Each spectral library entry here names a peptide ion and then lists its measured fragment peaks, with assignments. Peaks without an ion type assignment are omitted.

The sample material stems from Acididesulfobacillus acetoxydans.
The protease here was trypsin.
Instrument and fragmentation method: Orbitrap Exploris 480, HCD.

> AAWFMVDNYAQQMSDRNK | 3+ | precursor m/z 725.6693
159.092	100 (immonium W)
850.384	58 (y14^2)
923.917	51 (y15^2)
784.865	40 (y13^2)
129.103	40 (y1-H2O)
735.320	24 (y12^2)
136.077	24 (immonium Y)
677.818	22 (y11^2)
1077.515	21 (y9)
329.165	20 (b3)
1006.484	18 (y8)
750.360	16 (y6)
120.082	16 (immonium F)
619.322	14 (y5)
147.114	14 (y1)
115.088	13 (a2)
143.083	11 (b2)
104.053	11 (immonium M)
131.082	10 (y2^2)
878.423	9 (y7)
915.410	9 (y15-NH3^2)
101.072	9 (immonium Q)
Confidence: 99%

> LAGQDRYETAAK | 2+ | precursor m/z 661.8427
1176.571	100 (b11)
129.103	93 (y1-H2O)
147.113	92 (y1)
218.151	78 (y2)
1105.534	78 (b10)
130.087	57 (y1-NH3)
652.834	54 (p-H2O^2)
933.452	50 (b8)
605.302	46 (y11^2)
569.784	40 (y10^2)
1034.500	39 (b9)
157.135	37 (a2)
653.325	33 (p-NH3^2)
185.130	32 (b2)
1077.545	30 (a10)
1138.560	27 (y10)
517.754	24 (b9^2)
390.238	24 (y4)
289.193	20 (y3)
596.797	19 (y11-NH3^2)
508.748	18 (b9-H2O^2)
544.264	14 (b10-H2O^2)
200.141	13 (y2-H2O)
Confidence: 99%

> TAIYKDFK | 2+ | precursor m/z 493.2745
700.369	100 (y5)
813.454	99 (y6)
294.183	96 (y2)
145.098	93 (a2)
173.093	69 (b2)
129.103	63 (y1-H2O)
692.364	42 (b6)
147.114	35 (y1)
409.209	26 (y3)
537.308	25 (y4)
520.280	21 (y4-NH3)
442.750	19 (y7^2)
884.497	18 (y7)
130.087	16 (y1-NH3)
155.082	16 (b2-H2O)
286.176	15 (b3)
292.168	14 (int. YK)
136.077	9 (immonium Y)
682.366	8 (y5-H2O)
519.295	7 (y4-H2O)
120.082	7 (immonium F)
276.171	6 (y2-H2O)
277.156	6 (y2-NH3)
Confidence: 99%

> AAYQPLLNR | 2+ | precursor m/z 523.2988
612.386	100 (y5)
136.076	43 (immonium Y)
740.448	13 (y6)
175.120	9 (y1)
402.248	7 (y3)
723.416	7 (y6-NH3)
903.511	7 (y7)
115.088	7 (a2)
101.072	6 (immonium Q)
306.148	5 (b3)
595.361	5 (y5-NH3)
306.699	4 (y5^2)
143.083	3 (b2)
443.748	3 (y7-NH3^2)
871.466	3 (b8)
Confidence: 98%

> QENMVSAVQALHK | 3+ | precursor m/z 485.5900
129.103	100 (y1-H2O)
853.497	87 (y8)
427.256	79 (y8^2)
596.356	74 (y5)
695.419	58 (y6)
355.125	52 (b3-NH3)
110.072	52 (immonium H)
284.175	48 (y2)
468.295	46 (y4)
579.331	42 (y5-NH3)
147.114	41 (y1)
476.785	37 (y9^2)
101.072	36 (a1)
104.054	33 (immonium M)
766.462	33 (y7)
130.088	26 (y1-NH3)
671.286	25 (b6-H2O)
503.197	20 (b4)
Confidence: 99%